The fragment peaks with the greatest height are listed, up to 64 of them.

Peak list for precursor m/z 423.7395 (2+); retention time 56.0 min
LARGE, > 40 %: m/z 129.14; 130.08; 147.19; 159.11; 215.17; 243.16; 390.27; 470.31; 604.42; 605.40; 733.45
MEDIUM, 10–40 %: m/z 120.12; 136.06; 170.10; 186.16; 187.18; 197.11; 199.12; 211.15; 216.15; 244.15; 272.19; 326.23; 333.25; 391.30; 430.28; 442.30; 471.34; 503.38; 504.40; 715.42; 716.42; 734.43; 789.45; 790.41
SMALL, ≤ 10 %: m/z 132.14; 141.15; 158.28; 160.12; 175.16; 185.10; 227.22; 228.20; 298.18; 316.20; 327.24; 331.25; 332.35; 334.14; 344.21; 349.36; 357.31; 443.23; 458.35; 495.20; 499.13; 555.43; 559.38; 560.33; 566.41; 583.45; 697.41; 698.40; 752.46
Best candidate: LETLGWK
Certainty: confident
Elemental formula: C40H63N9O11 | Calculated mass: 845.4647 Da | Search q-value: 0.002 | Observed mass: 845.464 Da | Order not fixed by the main ion series: none
Peak labels:
129.14	y1-H2O
147.19	y1
159.11	immonium W
215.17	a2
243.16	b2
326.23	b3-H2O
333.25	y2
344.21	b3
390.27	y3
391.30	y3 M+1
503.38	y4
504.40	y4 M+1
604.42	y5
605.40	y5 M+1
715.42	y6-H2O
733.45	y6
734.43	y6 M+1

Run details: Protein cleavage by trypsin. MS instrument: Orbitrap Fusion | fragmentation: HCD. Fragment tolerance: 0.5 m/z.